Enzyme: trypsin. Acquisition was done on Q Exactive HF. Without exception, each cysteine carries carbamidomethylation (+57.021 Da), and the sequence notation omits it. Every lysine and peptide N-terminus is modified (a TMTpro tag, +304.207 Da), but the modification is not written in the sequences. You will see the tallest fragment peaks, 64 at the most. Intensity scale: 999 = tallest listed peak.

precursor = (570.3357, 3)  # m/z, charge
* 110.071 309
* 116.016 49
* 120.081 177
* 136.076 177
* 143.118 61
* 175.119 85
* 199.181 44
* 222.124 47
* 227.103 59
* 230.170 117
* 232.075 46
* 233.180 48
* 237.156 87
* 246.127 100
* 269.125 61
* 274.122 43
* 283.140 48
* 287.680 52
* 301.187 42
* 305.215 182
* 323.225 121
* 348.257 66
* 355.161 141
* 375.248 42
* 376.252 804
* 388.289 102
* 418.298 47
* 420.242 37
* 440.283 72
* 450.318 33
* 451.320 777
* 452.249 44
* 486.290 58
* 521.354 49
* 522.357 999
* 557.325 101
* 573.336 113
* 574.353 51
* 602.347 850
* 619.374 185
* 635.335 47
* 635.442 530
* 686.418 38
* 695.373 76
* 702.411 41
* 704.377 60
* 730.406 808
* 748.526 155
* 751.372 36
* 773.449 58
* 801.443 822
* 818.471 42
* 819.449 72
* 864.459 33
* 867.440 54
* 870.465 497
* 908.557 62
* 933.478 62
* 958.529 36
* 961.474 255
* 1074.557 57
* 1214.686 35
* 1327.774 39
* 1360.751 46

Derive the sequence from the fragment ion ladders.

Neutral precursor mass: 1707.985 Da, from m/z 570.3357 at charge 3+.

y series, read from the C-terminus, beginning at water plus a proton (19.018):
y1 451.320: +432.302 = K(+304.21)
y2 522.357: +71.037 = A
y3 635.442: +113.085 = L/I
y4 748.526: +113.084 = L/I
y5 908.557: +160.031 = C(+57.02)
The whole peptide (MH+) lies 800.44 above the last y ion, matching residues left unassigned

Reading the b ions from the N-terminus, with a proton (1.007) as the start:
b1 376.252: +375.245 = A with the terminal +304.21
b3 602.347: +226.095 = a gap that may be E + P (this step gives no order)
b4 730.406: +128.059 = Q
b5 801.443: +71.037 = A
b6 961.474: +160.031 = C(+57.02)
b7 1074.557: +113.083 = L/I
End of the b ladder to MH+ - H2O: 616.42 = residues left unassigned

So far the sequence reads A[226.095 Da]QACLLAK, with masses in place of the unread parts. Leu and Ile weigh the same, so both are written L.

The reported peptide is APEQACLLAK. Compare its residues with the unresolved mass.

Gap 226.095 -> PE (226.095)
Calculated mass 1707.984 Da; observed 1707.985 Da.

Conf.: 99%
Identified fragments:
* 451.320 = y1+
* 522.357 = y2+
* 635.442 = y3+
* 748.526 = y4+
* 908.557 = y5+
* 376.252 = b1+
* 602.347 = b3+
* 730.406 = b4+
* 801.443 = b5+
* 961.474 = b6+
* 1074.557 = b7+
* 348.257 = a1+
* 574.353 = a3+
* 702.411 = a4+
* 773.449 = a5+
* 933.478 = a6+
* 227.103 = internal PE
* 232.075 = internal AC
* 246.127 = internal CL-CO
* 274.122 = internal CL
* 355.161 = internal PEQ
* 305.215 = cleaved tag